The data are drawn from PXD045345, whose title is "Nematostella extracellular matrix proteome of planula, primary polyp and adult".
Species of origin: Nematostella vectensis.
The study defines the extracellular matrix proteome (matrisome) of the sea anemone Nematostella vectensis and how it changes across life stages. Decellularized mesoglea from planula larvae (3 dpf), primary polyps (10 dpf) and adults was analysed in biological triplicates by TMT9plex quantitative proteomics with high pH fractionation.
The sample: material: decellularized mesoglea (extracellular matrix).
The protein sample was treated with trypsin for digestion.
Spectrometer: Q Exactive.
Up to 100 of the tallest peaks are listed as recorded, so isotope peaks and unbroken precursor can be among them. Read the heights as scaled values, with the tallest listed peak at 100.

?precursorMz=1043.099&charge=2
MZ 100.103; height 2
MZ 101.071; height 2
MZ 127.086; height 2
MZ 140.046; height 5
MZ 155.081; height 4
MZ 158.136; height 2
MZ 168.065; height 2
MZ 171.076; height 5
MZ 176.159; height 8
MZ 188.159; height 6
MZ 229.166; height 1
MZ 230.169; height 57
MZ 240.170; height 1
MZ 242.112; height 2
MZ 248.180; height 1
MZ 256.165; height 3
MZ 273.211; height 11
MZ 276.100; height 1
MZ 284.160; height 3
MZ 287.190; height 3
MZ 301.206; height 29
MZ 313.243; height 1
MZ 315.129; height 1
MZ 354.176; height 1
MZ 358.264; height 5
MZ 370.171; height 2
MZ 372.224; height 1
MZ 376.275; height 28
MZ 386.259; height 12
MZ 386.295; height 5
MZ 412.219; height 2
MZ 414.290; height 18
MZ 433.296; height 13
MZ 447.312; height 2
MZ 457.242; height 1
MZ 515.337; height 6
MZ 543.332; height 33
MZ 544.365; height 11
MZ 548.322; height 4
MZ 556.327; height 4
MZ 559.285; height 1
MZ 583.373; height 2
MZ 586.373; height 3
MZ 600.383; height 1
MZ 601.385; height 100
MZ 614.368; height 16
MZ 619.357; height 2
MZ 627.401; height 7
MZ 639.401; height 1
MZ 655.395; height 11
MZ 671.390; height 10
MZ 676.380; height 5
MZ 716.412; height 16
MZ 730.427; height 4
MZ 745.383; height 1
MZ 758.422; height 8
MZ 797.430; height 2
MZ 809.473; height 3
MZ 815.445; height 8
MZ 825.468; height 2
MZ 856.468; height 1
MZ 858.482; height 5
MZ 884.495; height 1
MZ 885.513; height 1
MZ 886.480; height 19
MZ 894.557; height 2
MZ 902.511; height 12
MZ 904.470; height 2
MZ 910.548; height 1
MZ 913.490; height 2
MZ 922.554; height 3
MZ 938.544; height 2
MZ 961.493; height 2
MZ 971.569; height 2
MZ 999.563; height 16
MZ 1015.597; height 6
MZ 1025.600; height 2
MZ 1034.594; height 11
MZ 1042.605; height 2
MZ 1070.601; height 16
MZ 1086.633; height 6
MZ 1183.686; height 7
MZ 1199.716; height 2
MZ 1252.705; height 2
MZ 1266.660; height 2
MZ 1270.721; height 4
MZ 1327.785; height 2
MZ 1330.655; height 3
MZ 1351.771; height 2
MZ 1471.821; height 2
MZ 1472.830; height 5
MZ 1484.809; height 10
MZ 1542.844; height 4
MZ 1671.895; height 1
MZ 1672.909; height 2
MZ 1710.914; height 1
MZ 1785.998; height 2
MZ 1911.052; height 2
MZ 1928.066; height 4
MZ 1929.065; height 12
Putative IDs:
  (tmt)-ALEAGSGALALSVDGPAK(tmt) [99%]
Elemental formula: C86[13C]8H159N21[15N]2O29
Share of listed intensity explained: 74%
Cleavages seen: 17 of 17
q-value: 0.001
Species: Nematostella vectensis
Precursor neutral mass: 2084.183 Da
Cleavage: one end was not made by the enzyme
Peak assignments:
ion	m/z
int(GP-CO)	127.086
int(GP)	155.081
whole tag	230.169
int(ALA)	256.165
a1	273.211
b1	301.206
y1-H2O	358.264
y1	376.275
a2	386.295
b2	414.290
y2	447.312
a3	515.337
b3	543.332
y3	544.365
y4-H2O	583.373
a4	586.373
y4	601.385
b4	614.368
b5	671.390
y5	716.412
a6	730.427
b6	758.422
b7-H2O	797.430
b7	815.445
a8	858.482
y7-H2O	884.495
b8	886.480
y7	902.511
a9	971.569
b9	999.563
y8	1015.597
prec-NH3++	1034.594
a10	1042.605
b10	1070.601
y9	1086.633
b11	1183.686
y10	1199.716
b12-H2O	1252.705
b12	1270.721
y12	1327.785
b13-H2O	1351.771
y14	1471.821
b14	1484.809
y16	1671.895